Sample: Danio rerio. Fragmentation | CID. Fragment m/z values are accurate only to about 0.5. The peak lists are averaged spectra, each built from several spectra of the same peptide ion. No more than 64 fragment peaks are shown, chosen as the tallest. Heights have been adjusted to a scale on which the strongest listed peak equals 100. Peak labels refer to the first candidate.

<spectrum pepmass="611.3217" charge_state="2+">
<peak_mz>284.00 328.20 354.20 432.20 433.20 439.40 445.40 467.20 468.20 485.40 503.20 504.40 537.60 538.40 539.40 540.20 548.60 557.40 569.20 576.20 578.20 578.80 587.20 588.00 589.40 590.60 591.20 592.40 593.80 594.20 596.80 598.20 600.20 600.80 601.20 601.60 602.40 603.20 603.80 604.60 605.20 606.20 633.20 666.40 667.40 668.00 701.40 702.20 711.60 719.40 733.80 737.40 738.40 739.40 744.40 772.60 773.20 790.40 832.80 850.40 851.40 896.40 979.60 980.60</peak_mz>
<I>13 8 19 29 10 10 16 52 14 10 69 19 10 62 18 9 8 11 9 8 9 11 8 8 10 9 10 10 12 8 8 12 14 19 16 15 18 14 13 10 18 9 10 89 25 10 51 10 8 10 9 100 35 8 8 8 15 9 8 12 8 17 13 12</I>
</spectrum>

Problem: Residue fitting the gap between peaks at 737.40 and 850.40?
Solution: It works out to 113.00, which fits leucine or isoleucine (L/I) (residue mass 113.08).

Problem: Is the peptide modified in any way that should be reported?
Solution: No.

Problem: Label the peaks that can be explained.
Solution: 432.20 [y_4], 503.20 [y_5 +A], 666.40 [y_6 +Y], 737.40 [y_7 +A], 850.40 [y_8 +I], 979.60 [y_9 +E], 485.40 [b_4], 719.40 [b_6 +AY], 790.40 [b_7 +A], 354.20 [b_3-H2O], 467.20 [b_4-H2O], 538.40 [b_5-H2O], 701.40 [b_6-H2O], 602.40 [parent-H2O^2], 433.20 [y_4 isotope], 468.20 [b_4-H2O isotope], 504.40 [y_5 isotope], 539.40 [b_5-H2O isotope], 667.40 [y_6 isotope], 738.40 [y_7 isotope]

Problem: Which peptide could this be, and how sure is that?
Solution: EIEIAYADVAK
P(correct): 0.99
Close rivals: none